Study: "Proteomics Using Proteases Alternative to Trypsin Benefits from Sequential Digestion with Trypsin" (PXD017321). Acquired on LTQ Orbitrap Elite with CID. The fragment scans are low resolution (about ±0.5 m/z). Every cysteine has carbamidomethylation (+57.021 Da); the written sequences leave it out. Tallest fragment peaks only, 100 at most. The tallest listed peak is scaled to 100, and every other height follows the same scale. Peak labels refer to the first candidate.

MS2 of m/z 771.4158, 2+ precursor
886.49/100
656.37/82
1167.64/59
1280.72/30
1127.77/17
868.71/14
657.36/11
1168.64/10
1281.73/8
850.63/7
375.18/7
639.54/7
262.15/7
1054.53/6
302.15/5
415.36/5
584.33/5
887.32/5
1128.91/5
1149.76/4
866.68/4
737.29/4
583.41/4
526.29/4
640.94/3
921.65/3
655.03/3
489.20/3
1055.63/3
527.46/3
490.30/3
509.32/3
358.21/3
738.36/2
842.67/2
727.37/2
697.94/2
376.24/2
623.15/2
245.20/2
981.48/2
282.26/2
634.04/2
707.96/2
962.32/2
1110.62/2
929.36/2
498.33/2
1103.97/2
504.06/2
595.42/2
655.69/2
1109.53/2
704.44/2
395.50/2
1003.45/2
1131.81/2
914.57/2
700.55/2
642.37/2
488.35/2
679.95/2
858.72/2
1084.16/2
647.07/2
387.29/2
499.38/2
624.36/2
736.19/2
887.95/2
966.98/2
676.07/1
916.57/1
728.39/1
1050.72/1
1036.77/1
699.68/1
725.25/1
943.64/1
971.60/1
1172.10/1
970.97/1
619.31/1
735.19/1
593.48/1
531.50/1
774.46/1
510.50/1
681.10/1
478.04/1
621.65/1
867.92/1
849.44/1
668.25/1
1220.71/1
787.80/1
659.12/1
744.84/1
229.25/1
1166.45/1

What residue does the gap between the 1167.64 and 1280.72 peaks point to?
The spacing comes out at 113.08. That corresponds to leucine or isoleucine (L/I), residue mass 113.08.

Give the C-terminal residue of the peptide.
Glutamate, written E.

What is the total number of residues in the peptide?
Length: 15 residues.

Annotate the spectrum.
b9 at 886.49, y6 at 656.37, b12 at 1167.64, b13 at 1280.72, y11 at 1127.77, y6 iso1 at 657.36, b12 iso1 at 1168.64, b13 iso1 at 1281.73, y3 at 375.18, y2 at 262.15, b11 at 1054.53, b3 at 302.15, b4 at 415.36, b9 iso1 at 887.32, y11 iso1 at 1128.91, b12-18 at 1149.76, b11 iso1 at 1055.63, y3-17 at 358.21, y3 iso1 at 376.24

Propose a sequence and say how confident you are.
MGLLPSTSVPAIINE (confidence 0.99)